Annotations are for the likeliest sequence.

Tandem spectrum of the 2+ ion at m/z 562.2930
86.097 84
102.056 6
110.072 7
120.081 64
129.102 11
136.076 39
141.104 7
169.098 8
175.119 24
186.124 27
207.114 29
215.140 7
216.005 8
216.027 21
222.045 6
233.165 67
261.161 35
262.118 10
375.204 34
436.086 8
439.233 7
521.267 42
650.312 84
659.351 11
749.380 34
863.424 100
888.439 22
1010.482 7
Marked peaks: 175.119 -> y_1 +R; 521.267 -> y_5; 650.312 -> y_6 +E; 749.380 -> y_7 +V; 863.424 -> y_8 +N; 261.161 -> b_2 +LF; 375.204 -> b_3 +N; 233.165 -> a_2; 262.118 -> internal FN; 86.097 -> immonium L/I; 102.056 -> immonium E; 120.081 -> immonium F
Proposed peptide: LFNVESGTTR
Estimated confidence: 0.99
Formula: C48H78N14O17; Monoisotopic mass: 1122.5669 Da; Precursor error: +4.0 ppm; Intensity explained: 72%; Backbone bonds with an ion: 5 of 9; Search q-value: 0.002; Order not shown by the fragments: L1-F2, S6-T9

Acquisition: Conditions of this sample: organism: biofilm bacterial community (Sphingomonas, Caulobacter, Acidovorax); material: biofilm scraped from pool wall; setting: storage pool for radioactive materials in a nuclear facility. Digested with trypsin. Tandem mass spectra were obtained on Q Exactive HF.